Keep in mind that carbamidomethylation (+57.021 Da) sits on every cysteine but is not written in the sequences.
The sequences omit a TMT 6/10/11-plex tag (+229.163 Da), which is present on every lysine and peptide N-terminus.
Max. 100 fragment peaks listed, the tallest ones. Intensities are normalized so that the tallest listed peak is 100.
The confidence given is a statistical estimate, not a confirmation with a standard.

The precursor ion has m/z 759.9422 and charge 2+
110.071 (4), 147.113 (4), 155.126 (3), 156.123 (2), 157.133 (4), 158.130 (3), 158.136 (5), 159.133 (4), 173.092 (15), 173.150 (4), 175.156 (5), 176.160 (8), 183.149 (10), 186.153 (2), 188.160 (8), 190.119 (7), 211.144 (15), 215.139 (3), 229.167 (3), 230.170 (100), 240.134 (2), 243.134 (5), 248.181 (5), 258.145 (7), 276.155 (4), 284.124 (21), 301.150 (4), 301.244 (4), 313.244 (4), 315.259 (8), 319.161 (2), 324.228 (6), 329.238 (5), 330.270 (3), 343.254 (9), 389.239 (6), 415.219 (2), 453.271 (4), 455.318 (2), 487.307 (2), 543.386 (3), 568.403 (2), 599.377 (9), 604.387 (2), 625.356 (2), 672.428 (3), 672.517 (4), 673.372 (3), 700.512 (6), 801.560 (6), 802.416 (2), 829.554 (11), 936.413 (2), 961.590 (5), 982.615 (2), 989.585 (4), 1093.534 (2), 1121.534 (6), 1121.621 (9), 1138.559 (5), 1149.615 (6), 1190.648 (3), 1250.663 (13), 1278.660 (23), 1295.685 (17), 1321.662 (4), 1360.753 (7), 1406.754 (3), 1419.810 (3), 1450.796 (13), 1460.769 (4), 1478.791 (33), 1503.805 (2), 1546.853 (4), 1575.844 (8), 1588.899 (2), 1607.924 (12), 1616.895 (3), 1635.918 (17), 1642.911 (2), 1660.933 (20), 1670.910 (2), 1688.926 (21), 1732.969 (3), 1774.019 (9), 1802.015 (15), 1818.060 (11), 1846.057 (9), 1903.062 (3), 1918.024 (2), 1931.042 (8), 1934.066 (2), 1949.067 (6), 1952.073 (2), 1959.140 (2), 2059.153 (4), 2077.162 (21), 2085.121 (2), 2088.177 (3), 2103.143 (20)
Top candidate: VTQDELKEV
Confidence: low, 40%
Peak labels: cleaved tag = 230.170; a1 = 301.244; b1 = 329.238; y3 = 604.387; b4 = 673.372; b5 = 802.416; y8 = 1190.648

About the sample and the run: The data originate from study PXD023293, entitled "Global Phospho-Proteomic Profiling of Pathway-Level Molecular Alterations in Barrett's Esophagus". Sampled organism(s): Homo sapiens. Experimental condition: material: esophageal biopsy; multiplexed: Barrett's esophagus, paired adjacent normal and non-Barrett's control biopsies. enzyme=trypsin. The data come from Q Exactive HF-X. Processing: isotope clusters collapsed and converted to charge 1; other peaks left as measured.